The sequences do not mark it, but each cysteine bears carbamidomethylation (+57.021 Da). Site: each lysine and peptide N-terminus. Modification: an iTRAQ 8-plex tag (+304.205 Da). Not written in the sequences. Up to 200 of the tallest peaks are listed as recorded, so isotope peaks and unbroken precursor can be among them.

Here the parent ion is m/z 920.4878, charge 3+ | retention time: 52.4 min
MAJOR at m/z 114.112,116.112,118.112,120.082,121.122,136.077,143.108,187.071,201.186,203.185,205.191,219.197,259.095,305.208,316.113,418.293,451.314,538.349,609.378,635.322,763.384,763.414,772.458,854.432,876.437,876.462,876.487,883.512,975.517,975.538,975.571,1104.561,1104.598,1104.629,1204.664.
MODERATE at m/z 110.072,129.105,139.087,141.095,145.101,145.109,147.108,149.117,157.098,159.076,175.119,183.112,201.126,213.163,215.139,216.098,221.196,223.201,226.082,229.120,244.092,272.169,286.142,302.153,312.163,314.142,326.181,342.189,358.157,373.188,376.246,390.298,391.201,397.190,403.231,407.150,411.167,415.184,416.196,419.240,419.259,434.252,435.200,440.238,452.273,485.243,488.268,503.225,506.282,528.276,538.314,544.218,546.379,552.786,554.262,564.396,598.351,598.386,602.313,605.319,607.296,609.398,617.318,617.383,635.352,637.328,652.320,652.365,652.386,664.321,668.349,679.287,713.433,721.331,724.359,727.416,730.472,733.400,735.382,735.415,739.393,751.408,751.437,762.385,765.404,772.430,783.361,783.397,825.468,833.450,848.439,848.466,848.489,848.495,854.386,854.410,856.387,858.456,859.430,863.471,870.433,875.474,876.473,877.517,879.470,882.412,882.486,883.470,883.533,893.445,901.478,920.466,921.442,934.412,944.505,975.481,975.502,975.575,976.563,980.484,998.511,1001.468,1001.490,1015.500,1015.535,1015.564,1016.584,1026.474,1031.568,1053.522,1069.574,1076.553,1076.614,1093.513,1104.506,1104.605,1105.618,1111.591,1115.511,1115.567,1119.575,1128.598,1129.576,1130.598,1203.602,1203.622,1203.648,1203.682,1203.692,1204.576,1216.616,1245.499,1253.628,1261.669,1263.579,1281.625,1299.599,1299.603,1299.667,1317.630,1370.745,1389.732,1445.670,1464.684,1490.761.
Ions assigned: 451.314 y1 +K, 538.349 y2 +S, 609.378 y3 +A, 772.458 y4 +Y, 901.478 y5 +E, 1015.535 y6 +N, 1128.598 y7 +I, 1370.745 y9 +EL, 419.259 b1 +N, 506.282 b2 +S, 635.322 b3 +E, 763.384 b4 +Q, 876.473 b5 +I, 975.538 b6 +V, 1104.598 b7 +E, 1203.648 b8 +V, 1389.732 b10 +GE, 883.470 y5-H2O, 998.511 y6-NH3, 1111.591 y7-NH3, 488.268 b2-H2O, 617.318 b3-H2O, 858.456 b5-H2O, 859.430 b5-NH3, 316.113 internal-GEE, 415.184 internal-EVGE, 136.077 imm. Y, 114.112 reporter, 116.112 reporter, 118.112 reporter, 121.122 reporter
Top candidate: NSEQIVEVGEELINEYASK
Confidence: 0.99
PTMs: only the fixed ones
Chemical formula: C106[13C]14H195N29[15N]2O42
Calculated mass: 2758.4486 Da
Mass error: -2.6 ppm
Bonds covered: 16 of 18
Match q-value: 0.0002
Observed mass: 2758.442 Da

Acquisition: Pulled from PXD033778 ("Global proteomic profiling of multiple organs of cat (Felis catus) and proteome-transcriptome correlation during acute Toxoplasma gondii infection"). The sample is from Felis catus. Conditions of this sample: time: 7 days post-infection. Digestion of the proteins employed trypsin. Instrument = TripleTOF 5600.